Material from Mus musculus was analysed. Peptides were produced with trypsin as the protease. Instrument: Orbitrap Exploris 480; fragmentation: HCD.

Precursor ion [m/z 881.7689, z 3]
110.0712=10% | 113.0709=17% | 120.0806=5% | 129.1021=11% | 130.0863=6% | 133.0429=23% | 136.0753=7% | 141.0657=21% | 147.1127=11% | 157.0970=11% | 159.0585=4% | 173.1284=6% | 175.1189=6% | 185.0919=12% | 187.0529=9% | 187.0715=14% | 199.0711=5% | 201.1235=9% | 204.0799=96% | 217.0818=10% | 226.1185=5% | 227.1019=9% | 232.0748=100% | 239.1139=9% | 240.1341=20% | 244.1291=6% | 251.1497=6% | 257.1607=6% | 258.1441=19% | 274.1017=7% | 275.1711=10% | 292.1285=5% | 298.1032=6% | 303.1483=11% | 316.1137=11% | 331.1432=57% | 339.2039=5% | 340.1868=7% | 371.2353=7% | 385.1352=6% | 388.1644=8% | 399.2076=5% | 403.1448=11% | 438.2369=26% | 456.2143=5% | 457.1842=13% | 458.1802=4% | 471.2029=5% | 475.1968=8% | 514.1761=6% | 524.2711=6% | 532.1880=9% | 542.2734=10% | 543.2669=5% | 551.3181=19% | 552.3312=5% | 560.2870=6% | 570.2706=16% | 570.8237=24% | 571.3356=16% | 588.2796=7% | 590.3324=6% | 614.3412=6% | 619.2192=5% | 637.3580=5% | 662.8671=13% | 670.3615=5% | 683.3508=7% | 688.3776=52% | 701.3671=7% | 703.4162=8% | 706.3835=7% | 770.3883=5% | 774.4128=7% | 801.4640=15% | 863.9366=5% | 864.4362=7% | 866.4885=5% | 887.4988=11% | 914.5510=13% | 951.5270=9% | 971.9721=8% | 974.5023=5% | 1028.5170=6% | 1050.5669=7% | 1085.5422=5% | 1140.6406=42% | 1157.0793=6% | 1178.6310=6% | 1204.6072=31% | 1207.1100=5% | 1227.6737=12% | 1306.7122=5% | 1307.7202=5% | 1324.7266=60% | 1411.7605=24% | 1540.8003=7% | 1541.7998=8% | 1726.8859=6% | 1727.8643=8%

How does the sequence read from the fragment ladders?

Precursor m/z 881.7689, charge 3+, neutral mass 2642.285 Da.

From a start of water plus a proton (19.018), the y ions read from the C-terminal end:
y1 147.1127: +128.0949 = K
y2 275.1711: +128.0584 = Q
y3 438.2369: +163.0658 = Y
y4 551.3181: +113.0812 = L/I
y5 688.3776: +137.0595 = H
y6 801.4640: +113.0864 = L/I
y7 914.5510: +113.0870 = L/I
y9 1140.6406: +226.0896 = a gap, perhaps E + P
y10 1227.6737: +87.0331 = S
y11 1324.7266: +97.0529 = P
y12 1411.7605: +87.0339 = S
y13 1540.8003: +129.0398 = E
Gap from the last y ion to MH+: 1102.49 = an unassigned stretch

Beginning at a proton (1.007), read the b ions from the N-terminus:
b2 232.0748: +231.0675 = a gap, perhaps A + C(+57.02)
b3 331.1432: +99.0684 = V
b4 388.1644: +57.0212 = G
b5 475.1968: +87.0324 = S
b6 588.2796: +113.0828 = L/I
b7 701.3671: +113.0875 = L/I

The complement of y 1540.8003 lies 402.13 from b 701.3671: an unassigned stretch

Combined: [231.0675]VGSLL[402.13]ESPS[226.0896]LLHLYQK. These steps give only the mass of each gap. L stands for leucine or isoleucine, which have the same mass.

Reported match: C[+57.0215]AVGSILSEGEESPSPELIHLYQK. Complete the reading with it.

- C[+57.0215]A: calculated 231.068, observed 231.0675
- SEGE: calculated 402.139, observed 402.13
- PE: calculated 226.095, observed 226.0896
Peptide mass: 2642.290 Da (calculated).

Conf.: 0.99
Assignments:
- immonium H, 110.0712
- y1-H2O, 129.1021
- y1-NH3, 130.0863
- a1, 133.0429
- immonium Y, 136.0753
- y1, 147.1127
- internal VG, 157.0970
- internal SI-CO, 173.1284
- internal SP, 185.0919
- internal EG, 187.0715
- internal SE-H2O, 199.0711
- internal SI, 201.1235
- a2, 204.0799
- internal SE, 217.0818
- internal VGS-H2O, 226.1185
- internal PE, 227.1019
- b2, 232.0748
- internal VGS, 244.1291
- internal IH, 251.1497
- y2-H2O, 257.1607
- y2-NH3, 258.1441
- internal SEG, 274.1017
- y2, 275.1711
- internal YQ, 292.1285
- internal EGE-H2O, 298.1032
- a3, 303.1483
- internal EGE, 316.1137
- b3, 331.1432
- internal PEL, 340.1868
- b4, 388.1644
- internal SEGE, 403.1448
- y3, 438.2369
- b5-H2O, 457.1842
- b5, 475.1968
- internal PSPEL, 524.2711
- internal HLYQ, 542.2734
- y4, 551.3181
- a6, 560.2870
- b6-H2O, 570.2706
- y9^2, 570.8237
- b6, 588.2796
- internal PELIH, 590.3324
- y10^2, 614.3412
- internal PSPELI, 637.3580
- y11^2, 662.8671
- b7-H2O, 683.3508
- y5, 688.3776
- b7, 701.3671
- internal PELIHL, 703.4162
- y12^2, 706.3835
- b8-H2O, 770.3883
- y6, 801.4640
- y15^2, 863.9366
- y15^2 iso1, 864.4362
- y7, 914.5510
- y17^2, 971.9721
- y18^2, 1028.5170
- y9, 1140.6406
- y21^2, 1157.0793
- y10, 1227.6737
- y11-H2O, 1306.7122
- y11-H2O iso1, 1307.7202
- y11, 1324.7266
- y12, 1411.7605
- y13, 1540.8003
- y13 iso1, 1541.7998